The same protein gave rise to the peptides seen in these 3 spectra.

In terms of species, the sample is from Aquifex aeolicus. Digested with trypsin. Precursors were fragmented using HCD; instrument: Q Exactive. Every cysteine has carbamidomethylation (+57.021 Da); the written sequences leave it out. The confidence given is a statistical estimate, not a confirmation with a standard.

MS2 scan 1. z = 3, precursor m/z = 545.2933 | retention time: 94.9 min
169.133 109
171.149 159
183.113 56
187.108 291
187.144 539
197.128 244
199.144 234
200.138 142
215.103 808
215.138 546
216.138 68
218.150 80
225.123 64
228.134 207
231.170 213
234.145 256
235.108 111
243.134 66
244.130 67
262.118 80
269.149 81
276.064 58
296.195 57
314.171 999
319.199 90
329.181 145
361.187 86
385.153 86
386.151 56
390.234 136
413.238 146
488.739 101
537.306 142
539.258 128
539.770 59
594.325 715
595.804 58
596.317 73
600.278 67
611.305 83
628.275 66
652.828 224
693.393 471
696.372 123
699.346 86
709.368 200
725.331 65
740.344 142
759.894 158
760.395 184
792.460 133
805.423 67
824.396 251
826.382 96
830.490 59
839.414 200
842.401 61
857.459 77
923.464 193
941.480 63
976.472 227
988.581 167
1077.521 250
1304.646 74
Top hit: ELCDKPVVVGFGVSK
Confidence: 99%
Assignments:
* 187.108 = y4-17(2+)
* 215.138 = a2
* 225.123 = b2-18
* 234.145 = y2
* 243.134 = b2
* 244.130 = internal GVS
* 262.118 = internal GFG
* 296.195 = internal PVV
* 361.187 = internal VGFG
* 385.153 = b3-18
* 390.234 = y4
* 537.306 = y5
* 594.325 = y6
* 628.275 = b5-18
* 693.393 = y7
* 696.372 = y13(2+)
* 725.331 = b6-18
* 792.460 = y8
* 824.396 = b7-18
* 842.401 = b7
* 923.464 = b8-18
* 941.480 = b8
* 988.581 = y10

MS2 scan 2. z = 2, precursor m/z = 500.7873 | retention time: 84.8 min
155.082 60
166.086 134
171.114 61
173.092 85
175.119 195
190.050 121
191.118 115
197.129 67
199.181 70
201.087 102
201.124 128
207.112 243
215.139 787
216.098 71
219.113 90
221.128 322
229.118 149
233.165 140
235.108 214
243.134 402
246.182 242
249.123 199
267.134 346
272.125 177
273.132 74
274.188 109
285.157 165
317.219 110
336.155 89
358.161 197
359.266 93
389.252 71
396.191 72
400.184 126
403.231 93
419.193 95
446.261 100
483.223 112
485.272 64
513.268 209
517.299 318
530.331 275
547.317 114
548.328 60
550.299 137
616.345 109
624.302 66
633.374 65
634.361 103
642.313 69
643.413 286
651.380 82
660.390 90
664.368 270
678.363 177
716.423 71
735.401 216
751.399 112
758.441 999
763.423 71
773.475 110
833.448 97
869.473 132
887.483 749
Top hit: IEDLGNLVK
Confidence: 99%
Assignments:
* 215.139 = a2
* 243.134 = b2
* 246.182 = y2
* 285.157 = internal LGN
* 358.161 = b3
* 359.266 = y3
* 400.184 = internal DLGN
* 530.331 = y5
* 624.302 = b6-18
* 642.313 = b6
* 643.413 = y6
* 758.441 = y7
* 869.473 = y8-18
* 887.483 = y8
Probable second peptide in the scan: KFITGSQAFAEAVK/3 at m/z 499.61, with y3 317.219, b3 389.252, y4 446.261, y5 517.299, y6 664.368, y7 735.401, b8 833.448

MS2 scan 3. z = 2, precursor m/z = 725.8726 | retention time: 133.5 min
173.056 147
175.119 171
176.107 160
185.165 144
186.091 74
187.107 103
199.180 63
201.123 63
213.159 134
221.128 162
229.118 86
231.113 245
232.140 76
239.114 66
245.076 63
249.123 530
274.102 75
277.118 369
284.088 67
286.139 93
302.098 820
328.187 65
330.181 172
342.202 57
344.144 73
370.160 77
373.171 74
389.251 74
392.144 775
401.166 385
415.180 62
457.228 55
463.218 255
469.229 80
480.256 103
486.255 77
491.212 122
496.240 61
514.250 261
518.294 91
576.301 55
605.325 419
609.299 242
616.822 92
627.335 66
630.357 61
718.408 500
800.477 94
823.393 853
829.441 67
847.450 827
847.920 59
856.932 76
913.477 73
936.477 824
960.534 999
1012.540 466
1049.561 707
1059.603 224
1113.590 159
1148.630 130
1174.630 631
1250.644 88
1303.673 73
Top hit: FEDVLELSETLR
Confidence: 99%
Assignments:
* 175.119 = y1
* 185.165 = internal VL-28
* 201.123 = internal LS
* 213.159 = internal VL
* 245.076 = internal ED
* 249.123 = a2
* 277.118 = b2
* 328.187 = internal DVL
* 342.202 = internal VLE
* 344.144 = internal EDV
* 389.251 = y3
* 392.144 = b3
* 457.228 = internal EDVL
* 463.218 = a4
* 491.212 = b4
* 518.294 = y4
* 605.325 = y5
* 718.408 = y6
* 829.441 = y7-18
* 847.450 = y7
* 960.534 = y8
* 1059.603 = y9
* 1174.630 = y10
* 1303.673 = y11
Probable second peptide in the scan: FTVIIDYAHTPDAVENVLR/3 at m/z 725.05, with y5 630.357, y9 1012.540, y10 1113.590, y11 1250.644

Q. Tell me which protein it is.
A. Tryptophan synthase alpha chain (trpA, O67502).

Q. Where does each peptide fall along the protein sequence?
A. FEDVLELSETLR (78-89), ELCDKPVVVGFGVSK (203-217), IEDLGNLVK (246-254).

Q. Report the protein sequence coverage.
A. 36 of 262 residues; coverage 14%.